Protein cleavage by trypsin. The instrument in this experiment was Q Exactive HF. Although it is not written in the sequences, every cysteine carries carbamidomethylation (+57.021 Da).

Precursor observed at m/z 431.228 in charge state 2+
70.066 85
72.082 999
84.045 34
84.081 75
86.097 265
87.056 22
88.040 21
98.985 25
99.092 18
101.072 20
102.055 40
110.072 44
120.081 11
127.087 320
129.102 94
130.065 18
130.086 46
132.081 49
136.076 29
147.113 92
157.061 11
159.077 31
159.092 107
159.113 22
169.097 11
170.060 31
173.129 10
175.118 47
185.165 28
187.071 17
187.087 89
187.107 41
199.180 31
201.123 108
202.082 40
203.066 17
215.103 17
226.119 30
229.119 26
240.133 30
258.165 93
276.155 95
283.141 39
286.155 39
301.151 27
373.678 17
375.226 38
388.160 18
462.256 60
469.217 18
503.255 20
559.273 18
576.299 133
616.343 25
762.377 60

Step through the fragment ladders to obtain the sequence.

Precursor (2+) at m/z 431.228: neutral mass 860.441 Da.

The y ladder begins at 19.018 (water plus a proton) and is read from the C-terminus:
y1 147.113: +128.095 = K
y2 276.155: +129.042 = E
y3 375.226: +99.071 = V
y4 462.256: +87.030 = S
y5 576.299: +114.043 = N
y6 762.377: +186.078 = W
From the final y ion to the full peptide (MH+): 99.07 = V

The peptide comes out as VWNSVEK, calculated mass 860.439 Da.

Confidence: secure
Marked peaks:
72.082 immonium V
84.045 immonium E-H2O
84.081 immonium K-NH3
87.056 immonium N
102.055 immonium E
129.102 y1-H2O
130.086 y1-NH3
147.113 y1
159.092 immonium W
159.113 internal SV-CO
169.097 internal SV-H2O
187.107 internal SV
201.123 internal VE-CO
202.082 internal NS
229.119 internal VE
276.155 y2
283.141 internal NSV-H2O
286.155 b2
301.151 internal NSV
375.226 y3
388.160 internal WNS
462.256 y4
469.217 b4-H2O
559.273 y5-NH3
576.299 y5
762.377 y6